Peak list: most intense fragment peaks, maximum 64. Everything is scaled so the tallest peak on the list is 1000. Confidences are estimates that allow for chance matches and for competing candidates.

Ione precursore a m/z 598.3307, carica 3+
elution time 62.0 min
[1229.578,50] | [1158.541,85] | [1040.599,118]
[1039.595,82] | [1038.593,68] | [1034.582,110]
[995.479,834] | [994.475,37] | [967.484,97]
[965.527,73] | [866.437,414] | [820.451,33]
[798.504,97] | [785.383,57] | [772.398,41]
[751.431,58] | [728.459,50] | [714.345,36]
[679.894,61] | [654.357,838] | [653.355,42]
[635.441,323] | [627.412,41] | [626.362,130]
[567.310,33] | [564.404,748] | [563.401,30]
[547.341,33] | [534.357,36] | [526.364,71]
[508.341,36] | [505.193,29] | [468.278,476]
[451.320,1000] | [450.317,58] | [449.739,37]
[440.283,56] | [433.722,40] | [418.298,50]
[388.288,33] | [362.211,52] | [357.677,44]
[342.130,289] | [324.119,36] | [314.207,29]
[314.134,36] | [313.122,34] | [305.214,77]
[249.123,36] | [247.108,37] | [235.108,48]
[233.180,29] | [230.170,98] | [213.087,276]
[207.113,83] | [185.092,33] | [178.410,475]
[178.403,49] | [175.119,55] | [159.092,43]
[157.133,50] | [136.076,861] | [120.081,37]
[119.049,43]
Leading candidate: [+304.2071]-YWPDEYALK[+304.2071]
Confidence: almost certain, 99%
Calculated mass: 1791.9693 Da; Precursor mass error: +0.6 ppm; Bond coverage: 7 of 8; Observed mass: 1791.970 Da
Peak assignments:
  451.320 y1
  136.076 Y immonium
  654.357 b2
  995.479 b5
  564.404 y2
  468.278 b1
  866.437 b4
  635.441 y3
  342.130 internal-PDE
  213.087 internal-PD
  626.362 a2
  967.484 a5
  798.504 y4
  1158.541 b6
  207.113 internal-YA-CO
  305.214 intact tag
  440.283 a1
  1229.578 b7
  235.108 internal-YA
  159.092 W immonium
  324.119 internal-PDE-H2O
  185.092 internal-PD-CO
  505.193 internal-PDEY

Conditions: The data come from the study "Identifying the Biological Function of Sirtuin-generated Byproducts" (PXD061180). The sample was prepared from Homo sapiens. Recorded for this sample: strain: HCT116; material: cell lysate; extract: soluble fraction after 48-58 °C heat gradient; multiplexed treatments: water control, O-acetyl-ADP-ribose, ADP-ribose, nicotinamide, NAD, AMP (1 mM each). Protease used: trypsin. The instrument was Orbitrap Fusion Lumos, and the fragmentation method was HCD.